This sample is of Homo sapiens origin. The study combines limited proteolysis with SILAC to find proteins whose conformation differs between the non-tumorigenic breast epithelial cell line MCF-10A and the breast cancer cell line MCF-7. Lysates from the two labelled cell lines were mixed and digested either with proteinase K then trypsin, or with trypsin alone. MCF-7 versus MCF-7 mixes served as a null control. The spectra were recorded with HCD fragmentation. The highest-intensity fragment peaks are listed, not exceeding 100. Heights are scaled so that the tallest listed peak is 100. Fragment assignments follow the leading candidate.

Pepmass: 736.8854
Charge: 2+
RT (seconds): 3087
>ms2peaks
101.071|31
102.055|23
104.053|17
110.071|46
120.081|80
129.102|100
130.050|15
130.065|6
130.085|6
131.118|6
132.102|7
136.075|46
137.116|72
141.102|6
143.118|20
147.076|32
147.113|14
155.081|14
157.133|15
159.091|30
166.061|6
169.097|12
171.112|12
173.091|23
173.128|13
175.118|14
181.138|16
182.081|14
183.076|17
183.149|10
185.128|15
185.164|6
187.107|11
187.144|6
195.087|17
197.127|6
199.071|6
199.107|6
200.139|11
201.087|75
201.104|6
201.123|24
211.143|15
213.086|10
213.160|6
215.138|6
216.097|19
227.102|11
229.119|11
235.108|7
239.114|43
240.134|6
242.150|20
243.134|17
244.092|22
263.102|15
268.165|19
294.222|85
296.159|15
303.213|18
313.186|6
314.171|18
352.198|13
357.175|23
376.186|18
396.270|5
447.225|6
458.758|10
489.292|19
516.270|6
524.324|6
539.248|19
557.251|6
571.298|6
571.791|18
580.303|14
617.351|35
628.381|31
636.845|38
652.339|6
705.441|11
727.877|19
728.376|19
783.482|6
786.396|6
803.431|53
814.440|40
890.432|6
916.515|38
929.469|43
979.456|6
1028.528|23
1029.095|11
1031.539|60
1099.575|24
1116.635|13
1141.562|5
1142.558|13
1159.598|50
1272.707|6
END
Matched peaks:
147.113: y1 +K
303.213: y2 +R
489.292: y3 +W
617.351: y4 +Q
803.431: y5 +W
916.515: y6 +L
458.758: y6²⁺
1031.539: y7 +D
516.270: y7²⁺
1159.598: y8 +Q
580.303: y8²⁺
636.845: y9²⁺ +I
201.087: b2 +EA
314.171: b3 +I
557.251: b5 +QD
129.102: y1-H2O
130.085: y1-NH3
786.396: y5-NH3
571.298: y8-H2O²⁺
571.791: y8-NH3²⁺
183.076: b2-H2O
296.159: b3-H2O
539.248: b5-H2O
102.055: a1
173.091: a2
727.877: p-H2O²⁺
728.376: p-NH3²⁺
313.186: int(AIQ)
357.175: int(IQD)
101.071: imm(Q)
159.091: imm(W)
Possible sequences:
1. EAIQDLWQWRK (confidence 0.99)
Calculated mass: 1471.7572 Da; Mass error: -0.6 ppm; Share of listed intensity explained: 40%; Cleavages seen: 9 of 10; From protein: Nucleophosmin (NPM1, P06748); Position in protein: 282-292; Taxon: Homo sapiens; Precursor neutral mass: 1471.756 Da